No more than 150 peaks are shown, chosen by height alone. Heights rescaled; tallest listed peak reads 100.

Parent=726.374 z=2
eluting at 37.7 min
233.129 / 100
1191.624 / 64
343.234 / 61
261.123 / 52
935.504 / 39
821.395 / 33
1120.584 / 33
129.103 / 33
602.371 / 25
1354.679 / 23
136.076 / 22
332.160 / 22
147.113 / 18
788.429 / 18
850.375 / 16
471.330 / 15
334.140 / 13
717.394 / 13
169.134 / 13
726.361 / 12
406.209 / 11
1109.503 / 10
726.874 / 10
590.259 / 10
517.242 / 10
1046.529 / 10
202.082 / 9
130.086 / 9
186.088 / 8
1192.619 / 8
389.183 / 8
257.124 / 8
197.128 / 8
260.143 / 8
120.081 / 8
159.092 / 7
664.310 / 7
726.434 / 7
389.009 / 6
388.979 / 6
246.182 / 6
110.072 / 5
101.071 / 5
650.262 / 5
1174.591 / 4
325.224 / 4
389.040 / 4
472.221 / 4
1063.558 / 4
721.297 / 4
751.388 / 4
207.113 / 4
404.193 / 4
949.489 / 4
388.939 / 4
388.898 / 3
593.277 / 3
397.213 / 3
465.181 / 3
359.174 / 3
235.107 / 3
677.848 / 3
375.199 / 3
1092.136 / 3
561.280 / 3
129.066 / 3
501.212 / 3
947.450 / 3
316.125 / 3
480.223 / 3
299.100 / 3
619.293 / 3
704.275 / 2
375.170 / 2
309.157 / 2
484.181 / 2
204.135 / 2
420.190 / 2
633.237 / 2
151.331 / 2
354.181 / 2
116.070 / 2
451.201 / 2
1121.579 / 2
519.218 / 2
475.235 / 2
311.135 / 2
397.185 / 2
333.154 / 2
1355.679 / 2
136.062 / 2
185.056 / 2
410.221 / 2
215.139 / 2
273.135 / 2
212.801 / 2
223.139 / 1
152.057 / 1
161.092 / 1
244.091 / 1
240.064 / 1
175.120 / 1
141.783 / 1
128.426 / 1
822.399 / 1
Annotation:
m/z 101.071: imm(Q)
m/z 120.081: imm(F)
m/z 129.066: AG internal
m/z 129.103: y1-H2O
m/z 130.086: y1-NH3
m/z 136.076: imm(Y)
m/z 147.113: y1
m/z 169.134: PV-CO internal
m/z 186.088: GQ internal
m/z 197.128: PV internal
m/z 207.113: YA-CO internal
m/z 233.129: a2
m/z 235.107: YA internal
m/z 246.182: y2
m/z 257.124: AGQ internal
m/z 260.143: MK internal
m/z 261.123: b2
m/z 325.224: y3-H2O
m/z 332.160: b3
m/z 333.154: GQF internal
m/z 334.140: FAD internal
m/z 343.234: y3
m/z 375.170: DMK internal
m/z 389.183: b4
m/z 404.193: AGQF internal
m/z 420.190: YAGQ internal
m/z 465.181: FADM internal
m/z 471.330: y4
m/z 472.221: DMKP internal
m/z 517.242: b5
m/z 602.371: y5
m/z 664.310: b6
m/z 677.848: y12++
m/z 717.394: y6
m/z 788.429: y7
m/z 850.375: b8
m/z 935.504: y8
m/z 1046.529: y9-NH3
m/z 1063.558: y9
m/z 1109.503: b10
m/z 1120.584: y10
m/z 1121.579: y10 M+1
m/z 1174.591: y11-NH3
m/z 1191.624: y11
m/z 1192.619: y11 M+1
m/z 1354.679: y12
m/z 1355.679: y12 M+1
Assignment: PYAGQFADMKPVK - 0.99
Modified residues: none; Explained intensity: 76%; Bonds covered: 12 of 12; Protein: Large ribosomal subunit protein uL3 (rplC, A0A0B7H2S9); Residues: 63-75; Residues whose order the peaks leave open: none

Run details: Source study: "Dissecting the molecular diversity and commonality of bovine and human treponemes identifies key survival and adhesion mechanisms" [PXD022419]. Protease: trypsin. Run on Q Exactive.